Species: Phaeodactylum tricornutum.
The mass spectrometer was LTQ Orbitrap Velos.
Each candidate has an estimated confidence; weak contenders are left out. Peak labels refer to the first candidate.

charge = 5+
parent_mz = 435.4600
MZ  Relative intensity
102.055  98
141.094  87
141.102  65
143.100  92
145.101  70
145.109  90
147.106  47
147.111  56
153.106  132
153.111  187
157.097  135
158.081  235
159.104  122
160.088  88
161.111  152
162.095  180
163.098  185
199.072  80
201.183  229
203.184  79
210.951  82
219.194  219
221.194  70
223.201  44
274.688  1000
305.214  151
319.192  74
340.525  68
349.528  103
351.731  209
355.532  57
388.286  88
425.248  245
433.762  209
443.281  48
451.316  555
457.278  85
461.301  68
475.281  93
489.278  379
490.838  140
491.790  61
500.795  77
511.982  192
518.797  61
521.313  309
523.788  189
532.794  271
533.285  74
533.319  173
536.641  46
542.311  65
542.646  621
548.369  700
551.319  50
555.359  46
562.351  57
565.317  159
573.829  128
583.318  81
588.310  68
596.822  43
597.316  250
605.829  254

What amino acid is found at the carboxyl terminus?
K = lysine.

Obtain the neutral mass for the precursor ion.
The calculation (m/z − 1.00728) × 5 returns 2172.264 Da.

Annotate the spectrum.
451.32	y1
548.37	y2
274.69	y2^2+
490.84	y3^2+
555.36	y4^2+
351.73	b3^2+
425.25	b4^2+
489.28	b5^2+
532.79	b6^2+
597.32	b7^2+
542.65	b8^3+
523.79	b6-H2O^2+
588.31	b7-H2O^2+
562.35	EK[iTRAQ8plex] internal
102.06	Imm-E
305.21	tag ion

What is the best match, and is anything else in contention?
[iTRAQ8plex]-RLQM[Oxidation]QSEK[iTRAQ8plex]PK[iTRAQ8plex]
Probability correct: 99%

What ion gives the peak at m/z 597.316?
Ion b7^2+ is the peak at m/z 597.316: the first 7 residues (RLQMQSE), charge 2+.

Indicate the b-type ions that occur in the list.
b3, b4, b5, b6, b7 and b8.

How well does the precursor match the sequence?
The deviation from the calculated m/z of 435.4636 is -8.3 ppm.